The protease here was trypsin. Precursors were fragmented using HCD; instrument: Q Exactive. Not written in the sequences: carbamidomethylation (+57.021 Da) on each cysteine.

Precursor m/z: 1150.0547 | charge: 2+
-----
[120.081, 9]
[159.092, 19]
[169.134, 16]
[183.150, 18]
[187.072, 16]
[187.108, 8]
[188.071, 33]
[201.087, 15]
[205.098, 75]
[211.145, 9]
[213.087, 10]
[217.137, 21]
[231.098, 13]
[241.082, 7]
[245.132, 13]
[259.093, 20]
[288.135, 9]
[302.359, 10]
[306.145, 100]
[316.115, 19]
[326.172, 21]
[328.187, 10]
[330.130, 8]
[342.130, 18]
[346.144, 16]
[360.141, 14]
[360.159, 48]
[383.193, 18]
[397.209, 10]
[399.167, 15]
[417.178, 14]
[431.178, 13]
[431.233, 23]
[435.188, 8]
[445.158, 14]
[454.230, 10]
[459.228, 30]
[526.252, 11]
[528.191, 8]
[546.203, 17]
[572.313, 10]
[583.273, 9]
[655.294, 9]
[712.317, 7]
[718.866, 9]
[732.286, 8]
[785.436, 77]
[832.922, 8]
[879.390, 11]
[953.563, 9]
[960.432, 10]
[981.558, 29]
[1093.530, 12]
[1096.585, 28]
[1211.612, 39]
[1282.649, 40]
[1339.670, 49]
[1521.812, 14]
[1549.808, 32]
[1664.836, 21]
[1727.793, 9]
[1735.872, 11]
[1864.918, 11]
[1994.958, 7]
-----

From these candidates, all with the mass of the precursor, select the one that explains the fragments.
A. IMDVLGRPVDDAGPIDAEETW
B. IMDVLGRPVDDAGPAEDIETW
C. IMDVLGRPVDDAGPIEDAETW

Answer A: IMDVLGRPVDDAGPIDAEETW.

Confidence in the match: firm
Ions assigned:
y2: 306.145
b7: 785.436
y1: 205.098
b13: 1339.670
b3: 360.159
b12: 1282.649
b11: 1211.612
b15: 1549.808
b4: 459.228
b9: 981.558
b10: 1096.585
a4: 431.233
int PID: 326.172
a2: 217.137
b16: 1664.836
int EE: 259.093
int DAE: 316.115
imm. W: 159.092
int GPID: 383.193
int PI-CO: 183.150
int EET-H2O: 342.130
int DA: 187.072
int MDV: 346.144
int AE: 201.087
int DAEE: 445.158
int EET: 360.141
a15: 1521.812
y3-H2O: 417.178
int AEET: 431.178
int ET: 231.098
b2: 245.132
b18: 1864.918
b17: 1735.872
int PIDAE: 526.252
int ET-H2O: 213.087
int DVL: 328.187
int PIDA: 397.209
b5: 572.313
y8: 960.432
int PIDAEE: 655.294
y2-H2O: 288.135
a9: 953.563
y16: 1727.793
int PI: 211.145
b14^2+: 718.866
y6-H2O: 732.286
b16^2+: 832.922
int VDD: 330.130
y3: 435.188
int EE-H2O: 241.082